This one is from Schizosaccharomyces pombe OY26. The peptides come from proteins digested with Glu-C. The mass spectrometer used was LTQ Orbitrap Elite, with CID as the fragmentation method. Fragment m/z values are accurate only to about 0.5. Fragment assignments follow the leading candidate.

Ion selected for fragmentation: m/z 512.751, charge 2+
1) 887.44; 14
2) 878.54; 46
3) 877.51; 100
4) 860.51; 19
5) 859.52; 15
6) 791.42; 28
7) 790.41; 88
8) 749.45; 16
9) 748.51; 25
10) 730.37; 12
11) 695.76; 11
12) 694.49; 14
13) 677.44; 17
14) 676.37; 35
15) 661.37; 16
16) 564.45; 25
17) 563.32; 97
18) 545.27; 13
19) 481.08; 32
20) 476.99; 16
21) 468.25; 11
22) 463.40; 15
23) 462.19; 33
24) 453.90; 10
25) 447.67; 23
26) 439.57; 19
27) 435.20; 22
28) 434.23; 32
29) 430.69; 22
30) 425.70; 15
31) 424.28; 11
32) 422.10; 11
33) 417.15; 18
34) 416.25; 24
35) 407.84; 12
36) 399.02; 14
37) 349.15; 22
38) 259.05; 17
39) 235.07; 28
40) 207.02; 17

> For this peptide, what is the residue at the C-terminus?
Glutamate, symbol E.

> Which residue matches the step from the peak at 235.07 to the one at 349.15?
Observed difference: 114.08. Matching residue: asparagine (N). Residue mass: 114.04.

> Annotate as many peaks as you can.
235.07,b2
349.15,b3
435.20,y4
462.19,b4
545.27,y5-H2O
563.32,y5
564.45,y5+i
676.37,y6
730.37,b7-H2O
748.51,b7
749.45,b7+i
790.41,y7
791.42,y7+i
859.52,b8-H2O or y8-H2O
860.51,b8-NH3 or y8-NH3
877.51,y8 or b8

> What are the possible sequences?
FSNIKSAEE
Certainty: 98%

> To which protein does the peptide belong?
SWI/SNF and RSC complexes subunit ssr4 (ssr4, Q9P7Y0), residues 361 to 369.

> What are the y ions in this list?
y4, y5, y6 and y7.

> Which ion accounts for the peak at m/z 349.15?
That's b3 at m/z 349.15, in other words the first 3 residues (FSN), charge 1+.